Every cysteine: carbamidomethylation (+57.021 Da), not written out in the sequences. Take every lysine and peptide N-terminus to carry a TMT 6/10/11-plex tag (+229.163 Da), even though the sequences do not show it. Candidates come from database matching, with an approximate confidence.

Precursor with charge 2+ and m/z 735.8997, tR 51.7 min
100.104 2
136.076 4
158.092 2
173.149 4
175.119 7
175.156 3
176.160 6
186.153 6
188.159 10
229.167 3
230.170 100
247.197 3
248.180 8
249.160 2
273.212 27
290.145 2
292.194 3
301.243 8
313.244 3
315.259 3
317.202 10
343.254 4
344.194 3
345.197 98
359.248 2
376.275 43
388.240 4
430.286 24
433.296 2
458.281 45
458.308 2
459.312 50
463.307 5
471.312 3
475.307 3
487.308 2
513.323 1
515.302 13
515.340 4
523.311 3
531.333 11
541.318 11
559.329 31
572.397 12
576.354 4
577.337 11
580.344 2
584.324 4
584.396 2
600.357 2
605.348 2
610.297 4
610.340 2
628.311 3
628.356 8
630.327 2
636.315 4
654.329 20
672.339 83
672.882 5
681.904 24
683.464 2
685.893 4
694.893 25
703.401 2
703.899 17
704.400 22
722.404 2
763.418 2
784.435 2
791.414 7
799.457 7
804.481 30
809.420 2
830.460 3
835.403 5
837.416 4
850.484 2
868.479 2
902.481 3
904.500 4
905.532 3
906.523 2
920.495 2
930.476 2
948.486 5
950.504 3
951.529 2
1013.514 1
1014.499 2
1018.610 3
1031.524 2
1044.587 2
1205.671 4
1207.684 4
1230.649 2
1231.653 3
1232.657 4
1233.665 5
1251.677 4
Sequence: DITYEPM[+15.9949]K
Conf.: 98%
Elemental formula: C60[13C]8H109N11[15N]2O20S
Precursor mass error: +0.5 ppm
Bonds covered: 5 of 7
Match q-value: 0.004
Protein: BTB/POZ domain-containing protein KCTD19 (Kctd19, Q562E2)
Neutral mass: 1469.785 Da
Residues the ladder does not order: Y4-P6
Labelled peaks: immonium Y = 136.076 | intact tag = 230.170 | a1 = 317.202 | b1 = 345.197 | y1-17 = 359.248 | y1 = 376.275 | a2 = 430.286 | b2 = 458.281 | y2-64 = 459.312 | y2 = 523.311 | a3 = 531.333 | b3-18 = 541.318 | b3 = 559.329 | prec-64^2 = 703.899 | prec-64^2+i = 704.400 | a6 = 920.495 | b6-18 = 930.476 | b6 = 948.486 | y6 = 1013.514 | b7-64 = 1031.524

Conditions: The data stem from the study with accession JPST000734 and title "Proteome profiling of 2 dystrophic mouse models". The sample was obtained from Mus musculus. Experimental condition: strain: C57BL/6 background; material: tibialis anterior muscle; health: mixed: healthy and Duchenne muscular dystrophy models; time: 16 weeks of age; multiplexed genotypes: wild type, mdx, mdx52 (3 mice each); fraction: IEF fraction 09. The proteins underwent trypsin digestion. MS instrument: Q Exactive | fragmentation: HCD.